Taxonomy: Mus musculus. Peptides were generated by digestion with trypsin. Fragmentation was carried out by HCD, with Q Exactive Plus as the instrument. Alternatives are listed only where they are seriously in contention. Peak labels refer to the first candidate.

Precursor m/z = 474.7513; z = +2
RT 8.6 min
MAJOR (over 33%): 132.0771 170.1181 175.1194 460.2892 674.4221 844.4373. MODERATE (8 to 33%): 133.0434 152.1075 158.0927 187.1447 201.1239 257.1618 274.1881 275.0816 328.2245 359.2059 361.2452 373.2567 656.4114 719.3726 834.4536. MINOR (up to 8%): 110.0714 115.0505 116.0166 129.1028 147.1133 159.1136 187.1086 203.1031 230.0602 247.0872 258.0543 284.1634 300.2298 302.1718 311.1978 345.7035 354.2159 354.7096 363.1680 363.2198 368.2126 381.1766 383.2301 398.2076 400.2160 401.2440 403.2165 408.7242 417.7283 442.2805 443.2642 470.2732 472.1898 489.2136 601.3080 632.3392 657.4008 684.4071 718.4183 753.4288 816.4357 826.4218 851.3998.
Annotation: y1 +R = 175.1194, y2 +V = 274.1881, y3 +V = 373.2567, y4 +S = 460.2892, y5 +K[hydroxyisobutyryl] = 674.4221, y6 +C[Carbamidomethyl] = 834.4536, y6^2 = 417.7283, b2 +NC[Carbamidomethyl] = 275.0816, b3 +K[hydroxyisobutyryl] = 489.2136, y1-NH3 = 158.0927, y2-NH3 = 257.1618, y4-H2O = 442.2805, y4-NH3 = 443.2642, y5-H2O = 656.4114, y5-NH3 = 657.4008, y6-H2O = 816.4357, y6-H2O^2 = 408.7242, b2-NH3 = 258.0543, b3-NH3 = 472.1898, a2 = 247.0872, SV-CO internal = 159.1136, SV internal = 187.1086, K[hydroxyisobutyryl]S-H2O internal = 284.1634, K[hydroxyisobutyryl]S internal = 302.1718, K[hydroxyisobutyryl]SV-H2O internal = 383.2301, K[hydroxyisobutyryl]SV internal = 401.2440, C(cam) immonium = 133.0434
Best match: NC[Carbamidomethyl]K[hydroxyisobutyryl]SVVR
Confidence: 90%
Other possibilities: nothing close
Modified residues: carbamidomethylation on C2 and hydroxyisobutyrylation on K3; Elemental formula: C38H69N13O13S; Theoretical neutral mass: 947.4859 Da; Error: +2.3 ppm; Share of listed intensity explained: 53%; Bond coverage: 6 of 6; Precursor neutral mass: 947.488 Da